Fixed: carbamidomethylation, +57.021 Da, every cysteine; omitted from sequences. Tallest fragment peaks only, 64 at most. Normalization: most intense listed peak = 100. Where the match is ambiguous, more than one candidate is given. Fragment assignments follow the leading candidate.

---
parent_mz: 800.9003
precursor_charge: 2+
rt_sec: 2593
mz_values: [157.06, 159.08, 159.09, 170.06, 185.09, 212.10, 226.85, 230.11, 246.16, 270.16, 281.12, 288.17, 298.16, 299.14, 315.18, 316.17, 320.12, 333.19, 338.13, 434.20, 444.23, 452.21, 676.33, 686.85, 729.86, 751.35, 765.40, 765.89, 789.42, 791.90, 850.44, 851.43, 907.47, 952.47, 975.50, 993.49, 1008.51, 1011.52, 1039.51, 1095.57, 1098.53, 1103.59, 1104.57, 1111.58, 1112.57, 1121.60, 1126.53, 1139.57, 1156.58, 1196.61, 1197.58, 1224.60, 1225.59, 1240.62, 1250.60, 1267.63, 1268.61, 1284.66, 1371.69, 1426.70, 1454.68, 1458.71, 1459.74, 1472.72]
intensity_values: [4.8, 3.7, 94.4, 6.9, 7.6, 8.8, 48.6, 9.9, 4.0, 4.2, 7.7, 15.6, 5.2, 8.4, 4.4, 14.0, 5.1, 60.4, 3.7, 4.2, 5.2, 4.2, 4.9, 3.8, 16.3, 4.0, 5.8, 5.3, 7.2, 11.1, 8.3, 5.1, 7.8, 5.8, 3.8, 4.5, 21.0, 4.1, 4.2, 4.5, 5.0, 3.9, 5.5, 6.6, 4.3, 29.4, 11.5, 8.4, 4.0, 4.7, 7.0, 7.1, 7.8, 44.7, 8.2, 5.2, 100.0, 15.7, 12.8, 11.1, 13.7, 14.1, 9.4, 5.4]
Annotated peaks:
333.19 y2
751.35 y6
907.47 y7
1008.51 y8
1121.60 y9
1284.66 y10
1371.69 y11
1458.71 y12
729.86 y12(2+)
230.11 b3
850.44 b8
1139.57 b11
1268.61 b12
1454.68 b13
315.18 y2-H2O
316.17 y2-NH3
444.23 y3-H2O
1103.59 y9-H2O
1104.57 y9-NH3
1267.63 y10-NH3
212.10 b3-H2O
299.14 b4-H2O
676.33 b7-H2O
1250.60 b12-H2O
1240.62 a12
1426.70 a13
791.90 precursor-H2O(2+)
320.12 internal SSY-H2O
338.13 internal SSY
159.09 W immonium
Shortlist:
1) AASSYLTRTSTEWK: 99%
Modified residues: none | Calculated monoisotopic mass: 1599.7893 Da | Share of listed intensity explained: 70% | Backbone bonds with an ion: 10 of 13 | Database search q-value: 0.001 | Measured neutral mass: 1599.786 Da | Termini: one end was not made by the enzyme | Residues whose order the peaks leave open: T9-T11

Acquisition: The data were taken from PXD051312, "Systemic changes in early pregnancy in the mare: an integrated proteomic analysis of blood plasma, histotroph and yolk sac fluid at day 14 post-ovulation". Material from Equus caballus was analysed. Recorded for this sample: health: non-pregnant; time: day 14 post-ovulation. Protease for the digest: trypsin. Acquired with HCD fragmentation.